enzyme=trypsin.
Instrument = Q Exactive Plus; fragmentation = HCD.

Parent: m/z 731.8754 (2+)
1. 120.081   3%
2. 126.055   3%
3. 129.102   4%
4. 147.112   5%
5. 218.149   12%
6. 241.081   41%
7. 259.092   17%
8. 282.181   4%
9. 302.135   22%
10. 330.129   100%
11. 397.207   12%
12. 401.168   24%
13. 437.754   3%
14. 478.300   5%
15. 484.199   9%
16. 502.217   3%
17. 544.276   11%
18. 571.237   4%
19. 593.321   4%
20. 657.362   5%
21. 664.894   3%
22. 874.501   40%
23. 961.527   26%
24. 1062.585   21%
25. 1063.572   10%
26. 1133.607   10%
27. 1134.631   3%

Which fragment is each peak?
{"y1 +K": 147.11, "y2 +A": 218.15, "y4 +FI": 478.30, "y5 +D": 593.32, "y8 +PAL": 874.50, "y8++": 437.75, "y9 +S": 961.53, "y10 +T": 1062.59, "y11 +A": 1133.61, "b2 +[Acetyl]-TD": 259.09, "b3 +A": 330.13, "b4 +A": 401.17, "b5 +T": 502.22, "y1-H2O": 129.10, "b2-H2O": 241.08, "b5-H2O": 484.20, "b6-H2O": 571.24, "a3": 302.14, "PAL internal": 282.18, "PALD internal": 397.21, "PALDF internal": 544.28, "PALDFI internal": 657.36, "imm(F)": 120.08}

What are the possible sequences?
[Acetyl]-TDAATSPALDFIAK
Chance of being right: 99%